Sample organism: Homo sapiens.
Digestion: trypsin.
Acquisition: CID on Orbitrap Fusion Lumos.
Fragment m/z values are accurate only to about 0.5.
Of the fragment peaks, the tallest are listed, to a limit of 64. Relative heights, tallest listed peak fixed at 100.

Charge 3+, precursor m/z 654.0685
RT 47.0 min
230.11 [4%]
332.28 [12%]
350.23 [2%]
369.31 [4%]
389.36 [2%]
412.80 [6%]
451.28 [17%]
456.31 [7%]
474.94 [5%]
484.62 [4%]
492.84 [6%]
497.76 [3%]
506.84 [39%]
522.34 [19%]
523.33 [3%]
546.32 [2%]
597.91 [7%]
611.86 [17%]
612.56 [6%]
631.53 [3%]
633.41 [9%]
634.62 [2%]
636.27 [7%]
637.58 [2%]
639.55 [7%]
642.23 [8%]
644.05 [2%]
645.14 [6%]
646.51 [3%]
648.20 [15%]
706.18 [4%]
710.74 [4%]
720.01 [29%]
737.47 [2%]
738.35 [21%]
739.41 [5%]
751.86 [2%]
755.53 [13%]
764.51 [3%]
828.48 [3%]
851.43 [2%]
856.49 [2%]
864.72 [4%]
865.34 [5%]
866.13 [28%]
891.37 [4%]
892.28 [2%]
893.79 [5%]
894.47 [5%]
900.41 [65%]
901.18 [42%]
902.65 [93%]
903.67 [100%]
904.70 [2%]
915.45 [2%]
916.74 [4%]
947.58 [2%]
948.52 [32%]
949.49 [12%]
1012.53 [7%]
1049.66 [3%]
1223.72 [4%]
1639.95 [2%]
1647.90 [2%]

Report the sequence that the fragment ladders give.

Precursor at m/z 654.0685 and 3+, hence neutral mass 1959.184 Da.

y ions read from the C-terminal end; the starting point is water plus a proton (19.018):
y1 451.28: +432.26 = K(+304.21)
y2 522.34: +71.06 = A
y4 738.35: +216.01 = possibly D + T, or E + S
y5 851.43: +113.08 = L/I
y6 948.52: +97.09 = P
y7 1049.66: +101.14 = T
y9 1223.72: +174.06 = a gap consistent with S + S
How far from the last y ion to MH+? 736.47 = K(+304.21) with the terminal +304.21

b ladder, read from the N-terminal end, beginning with a proton (1.007):
b1 737.47: +736.46 = K(+304.21) with the terminal +304.21
b? 1012.53: +275.06 = possibly F + Q, or M(+15.99) + Q

That gives [+304.2071]-K[+304.2071]<174.06>TPL<216.01>AK[+304.2071]; these steps do not settle the rest. Mass does not tell L from I, so L stands for either.

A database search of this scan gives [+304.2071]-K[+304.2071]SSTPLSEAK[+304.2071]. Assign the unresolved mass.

SS accounts for the 174.06 gap (calc. 174.064).
SE accounts for the 216.01 gap (calc. 216.075).
The whole peptide comes to 1959.182 Da, against 1959.184 measured.

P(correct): 99%
Peak labels: 369.31 is b1++, 412.80 is b2++, 451.28 is y1+, 456.31 is b3++, 474.94 is y6++, 506.84 is b4++, 522.34 is y2+, 523.33 is y2+ iso1, 611.86 is b6++, 633.41 is y3-H2O+, 646.51 is b7-H2O++, 648.20 is parent-H2O+++, 720.01 is b8++, 737.47 is b1+, 738.35 is y4+, 739.41 is y4+ iso1, 755.53 is b9++, 851.43 is y5+, 894.47 is b3-NH3+, 948.52 is y6+, 949.49 is y6+ iso1, 1012.53 is b4+, 1049.66 is y7+, 1223.72 is y9+